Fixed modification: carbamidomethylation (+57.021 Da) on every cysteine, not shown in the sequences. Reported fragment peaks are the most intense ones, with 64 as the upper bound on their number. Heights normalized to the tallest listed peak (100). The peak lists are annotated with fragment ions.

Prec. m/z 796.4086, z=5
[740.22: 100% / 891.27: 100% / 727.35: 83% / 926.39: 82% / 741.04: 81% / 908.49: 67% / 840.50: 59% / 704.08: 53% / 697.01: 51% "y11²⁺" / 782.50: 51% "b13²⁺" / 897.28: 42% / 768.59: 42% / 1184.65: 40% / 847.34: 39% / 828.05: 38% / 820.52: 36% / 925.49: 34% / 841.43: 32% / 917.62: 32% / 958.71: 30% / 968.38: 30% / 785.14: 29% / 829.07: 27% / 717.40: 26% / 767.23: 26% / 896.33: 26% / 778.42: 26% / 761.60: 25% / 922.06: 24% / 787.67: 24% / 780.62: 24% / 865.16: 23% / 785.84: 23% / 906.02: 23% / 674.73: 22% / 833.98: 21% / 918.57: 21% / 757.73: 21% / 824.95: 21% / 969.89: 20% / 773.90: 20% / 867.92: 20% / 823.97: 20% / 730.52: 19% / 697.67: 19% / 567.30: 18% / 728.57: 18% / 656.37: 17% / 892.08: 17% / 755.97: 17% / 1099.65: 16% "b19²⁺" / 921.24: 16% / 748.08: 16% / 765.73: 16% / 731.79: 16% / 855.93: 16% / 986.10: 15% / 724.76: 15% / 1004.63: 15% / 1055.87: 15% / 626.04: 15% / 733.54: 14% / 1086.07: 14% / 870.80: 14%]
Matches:
#1 LFDQFFGEHLLESDLFSTATSLSPFYLRPPSFLR (fairly high, 90%)
Mods: none
Molecular formula: C189H273N43O52
Calculated monoisotopic mass: 3977.0040 Da
Explained intensity: 6%
Bond coverage: 3 of 33
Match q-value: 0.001
Order not fixed by the main ion series: L1-S13, D14-A19, T20-S23, P24-R34

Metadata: Digestion of the proteins employed trypsin. Spectra were acquired by CID fragmentation. Fragment masses are of low resolution, good to about 0.5 m/z.